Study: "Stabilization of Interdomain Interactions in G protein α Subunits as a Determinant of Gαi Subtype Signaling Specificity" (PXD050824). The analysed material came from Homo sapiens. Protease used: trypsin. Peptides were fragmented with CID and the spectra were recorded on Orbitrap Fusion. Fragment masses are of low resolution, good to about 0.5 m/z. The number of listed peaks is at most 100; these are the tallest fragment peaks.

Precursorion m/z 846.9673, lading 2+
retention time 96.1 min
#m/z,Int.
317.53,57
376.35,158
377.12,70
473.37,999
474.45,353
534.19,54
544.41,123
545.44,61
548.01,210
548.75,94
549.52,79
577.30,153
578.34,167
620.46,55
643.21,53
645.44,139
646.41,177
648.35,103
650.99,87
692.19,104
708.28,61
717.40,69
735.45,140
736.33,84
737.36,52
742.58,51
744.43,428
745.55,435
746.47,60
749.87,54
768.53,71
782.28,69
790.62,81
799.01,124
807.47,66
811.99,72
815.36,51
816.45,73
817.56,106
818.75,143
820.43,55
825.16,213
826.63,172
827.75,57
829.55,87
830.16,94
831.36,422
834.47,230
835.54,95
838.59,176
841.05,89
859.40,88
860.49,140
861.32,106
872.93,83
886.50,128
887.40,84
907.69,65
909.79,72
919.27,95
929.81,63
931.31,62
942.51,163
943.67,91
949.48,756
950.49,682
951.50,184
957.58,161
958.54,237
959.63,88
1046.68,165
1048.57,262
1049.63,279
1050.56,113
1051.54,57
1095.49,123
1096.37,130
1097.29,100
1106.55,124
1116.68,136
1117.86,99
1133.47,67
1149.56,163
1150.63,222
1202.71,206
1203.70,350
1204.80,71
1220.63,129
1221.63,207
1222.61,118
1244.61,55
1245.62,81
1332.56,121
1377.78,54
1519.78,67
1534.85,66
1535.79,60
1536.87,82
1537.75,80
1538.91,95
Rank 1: [+229.1629]-SMEASVDVTAPK[+229.1629]
Chance of being right: 99%
Calculated mass: 1691.9170 Da
Precursor error: +1.8 ppm
Share of listed intensity explained: 38%
Backbone bonds with an ion: 10 of 11
From protein: Protein AHNAK2 (AHNAK2, Q8IVF2)
Position in protein: 3986-3997
Precursor neutral mass: 1691.920 Da
Residues the ladder does not order: S1-M2
Peak annotations:
- 376.35: y1
- 473.37: y2
- 544.41: y3
- 645.44: y4
- 744.43: y5
- 859.40: y6
- 958.54: y7
- 1116.68: y9
- 1245.62: y10
- 577.30: b3
- 648.35: b4
- 735.45: b5
- 834.47: b6
- 949.48: b7
- 1048.57: b8
- 1149.56: b9
- 1220.63: b10
- 717.40: b5-H2O
- 816.45: b6-H2O
- 1202.71: b10-H2O
- 620.46: a4
- 474.45: y2 isotope
- 736.33: b5 isotope
- 835.54: b6 isotope
- 959.63: y7 isotope
- 1117.86: y9 isotope